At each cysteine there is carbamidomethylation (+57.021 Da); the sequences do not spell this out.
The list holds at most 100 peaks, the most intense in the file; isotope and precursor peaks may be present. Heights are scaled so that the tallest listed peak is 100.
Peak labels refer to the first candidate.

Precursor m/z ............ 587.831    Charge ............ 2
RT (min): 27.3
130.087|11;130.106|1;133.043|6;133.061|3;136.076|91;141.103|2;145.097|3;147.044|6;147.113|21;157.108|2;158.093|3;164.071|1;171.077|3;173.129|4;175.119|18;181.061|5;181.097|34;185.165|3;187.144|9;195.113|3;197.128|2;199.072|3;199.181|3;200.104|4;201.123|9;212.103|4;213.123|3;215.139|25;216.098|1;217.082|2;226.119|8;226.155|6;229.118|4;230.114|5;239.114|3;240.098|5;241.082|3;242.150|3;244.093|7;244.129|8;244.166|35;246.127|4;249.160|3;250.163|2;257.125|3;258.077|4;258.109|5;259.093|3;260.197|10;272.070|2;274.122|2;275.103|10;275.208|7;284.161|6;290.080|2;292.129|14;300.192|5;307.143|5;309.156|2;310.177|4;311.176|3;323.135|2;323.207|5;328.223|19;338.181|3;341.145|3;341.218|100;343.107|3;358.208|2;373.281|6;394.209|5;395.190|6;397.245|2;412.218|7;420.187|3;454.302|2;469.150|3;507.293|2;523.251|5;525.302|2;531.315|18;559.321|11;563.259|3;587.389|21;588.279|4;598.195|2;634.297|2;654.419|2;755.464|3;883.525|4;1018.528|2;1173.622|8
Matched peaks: 147.113 is y1+ +K, 244.166 is y2+ +P, 341.218 is y3+ +P, 454.302 is y4+ +I, 654.419 is y6+ +VT, 755.464 is y7+ +T, 883.525 is y8+ +Q, 292.129 is b2+ +YQ, 420.187 is b3+ +Q, 130.087 is y1-NH3+, 226.155 is y2-H2O+, 323.207 is y3-H2O+, 274.122 is b2-H2O+, 275.103 is b2-NH3+, 173.129 is int(TV-CO), 187.144 is int(TI-CO), 195.113 is int(PP), 197.128 is int(TI-H2O), 201.123 is int(TV), 212.103 is int(QT-H2O), 215.139 is int(TI), 230.114 is int(QT), 257.125 is int(QQ), 136.076 is Y immonium
Sequence: YQQTVTIPPK (prob. 90%)
Calculated mass: 1173.6394 Da
Intensity explained: 51%
Cleavages seen: 7 of 9
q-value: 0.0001
Taxon: Equus caballus
Precursor neutral mass: 1173.647 Da
Residues whose order the peaks leave open: Y1-Q2, V5-T6

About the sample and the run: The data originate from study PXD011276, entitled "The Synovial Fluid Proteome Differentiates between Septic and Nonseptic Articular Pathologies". Sample species: Equus caballus. Sample details: material: synovial fluid; health: healthy; collection: post mortem, abattoir; extract: ProteoMiner low-abundance protein enrichment, on-bead tryptic digest. Proteolysis: trypsin. Run on Q Exactive.